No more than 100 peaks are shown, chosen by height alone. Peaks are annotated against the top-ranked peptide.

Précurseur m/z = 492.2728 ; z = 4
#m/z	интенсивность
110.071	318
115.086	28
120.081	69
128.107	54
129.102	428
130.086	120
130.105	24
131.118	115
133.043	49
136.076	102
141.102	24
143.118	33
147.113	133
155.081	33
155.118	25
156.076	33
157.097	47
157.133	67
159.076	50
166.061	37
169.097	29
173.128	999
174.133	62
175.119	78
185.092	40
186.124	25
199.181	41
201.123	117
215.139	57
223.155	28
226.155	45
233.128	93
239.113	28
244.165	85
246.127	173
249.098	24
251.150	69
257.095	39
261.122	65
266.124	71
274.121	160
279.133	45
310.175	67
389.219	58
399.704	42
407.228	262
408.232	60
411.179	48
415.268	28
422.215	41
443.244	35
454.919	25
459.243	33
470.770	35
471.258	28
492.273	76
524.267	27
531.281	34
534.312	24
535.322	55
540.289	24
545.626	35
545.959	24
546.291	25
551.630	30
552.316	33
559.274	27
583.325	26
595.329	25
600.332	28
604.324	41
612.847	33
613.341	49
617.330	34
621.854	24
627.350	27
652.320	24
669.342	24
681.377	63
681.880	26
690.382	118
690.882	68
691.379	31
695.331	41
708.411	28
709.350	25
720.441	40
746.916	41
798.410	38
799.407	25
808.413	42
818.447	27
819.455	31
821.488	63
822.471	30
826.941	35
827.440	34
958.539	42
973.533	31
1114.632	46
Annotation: 147.113 = y1; 310.175 = y2; 407.228 = y3; 535.322 = y4; 720.441 = y6; 821.488 = y7; 958.539 = y8; 1114.632 = y10; 621.854 = y11^2; 690.382 = y12^2; 746.916 = y13^2; 826.941 = y14^2; 551.630 = y14^3; 201.123 = b2; 652.320 = b12^2; 129.102 = y1-H2O; 130.086 = y1-NH3; 389.219 = y3-H2O; 470.770 = y8-H2O^2; 471.258 = y8-NH3^2; 612.847 = y11-H2O^2; 613.341 = y11-NH3^2; 681.377 = y12-H2O^2; 173.128 = a2; 492.273 = p^4; 157.097 = int GV; 159.076 = int TG; 186.124 = int GK; 223.155 = int IH-CO; 226.155 = int KP; 233.128 = int PY-CO; 239.113 = int HT; 246.127 = int LC(+57.02)-CO; 251.150 = int IH; 261.122 = int PY; 266.124 = int HQ; 274.121 = int LC(+57.02); 411.179 = int C(+57.02)IH; 415.268 = int TGKK; 422.215 = int HQGV; 524.267 = int LC(+57.02)IH; 110.071 = imm. H; 133.043 = imm. C(cam); 136.076 = imm. Y; 130.105 = y1-H2O iso1; 174.133 = a2 iso1; 408.232 = y3 iso1; 681.880 = y12-H2O^2 iso1; 690.882 = y12^2 iso1; 691.379 = y12^2 iso2; 827.440 = y14^2 iso1
Sequences that fit:
1) SLLC(+57.02)IHQGVHTGKKPYK (confidence 0.99)
Chemical formula: C88H144N26O23S
Theoretical neutral mass: 1965.0618 Da
Error: +0.1 ppm
Matched intensity: 72%
Bond coverage: 14 of 16
Stretches of unproven order: S1-L2, G8-V9

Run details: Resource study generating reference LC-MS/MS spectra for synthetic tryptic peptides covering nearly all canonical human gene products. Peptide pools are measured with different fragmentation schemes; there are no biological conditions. Sample conditions: run type: standard. Fragmentation technique: HCD. Origin: chemical peptide synthesis.